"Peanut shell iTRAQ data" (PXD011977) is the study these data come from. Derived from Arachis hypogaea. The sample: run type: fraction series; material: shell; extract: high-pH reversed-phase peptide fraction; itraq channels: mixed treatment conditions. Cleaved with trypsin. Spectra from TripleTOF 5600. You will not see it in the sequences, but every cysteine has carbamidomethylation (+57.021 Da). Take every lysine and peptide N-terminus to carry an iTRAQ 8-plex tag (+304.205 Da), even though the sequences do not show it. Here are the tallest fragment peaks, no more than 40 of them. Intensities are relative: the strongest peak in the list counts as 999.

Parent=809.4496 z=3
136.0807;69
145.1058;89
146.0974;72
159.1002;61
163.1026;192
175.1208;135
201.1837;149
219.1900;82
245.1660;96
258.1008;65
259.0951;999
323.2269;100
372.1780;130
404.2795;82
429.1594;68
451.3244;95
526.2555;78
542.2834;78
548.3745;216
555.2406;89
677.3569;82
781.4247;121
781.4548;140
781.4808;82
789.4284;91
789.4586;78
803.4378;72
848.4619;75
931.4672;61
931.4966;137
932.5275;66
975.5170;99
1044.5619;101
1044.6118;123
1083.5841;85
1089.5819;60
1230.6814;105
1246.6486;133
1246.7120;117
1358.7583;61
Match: GADGIAFFIAAPDSQIPK
Match confidence: 60%
Precursor neutral mass: 2425.327 Da
Annotated peaks: y2+ at 548.3745 | y9+ at 1230.6814 | y1+ at 451.3244 | b6+ at 789.4284 | b8+ at 1083.5841 | prec-H2O+++ at 803.4378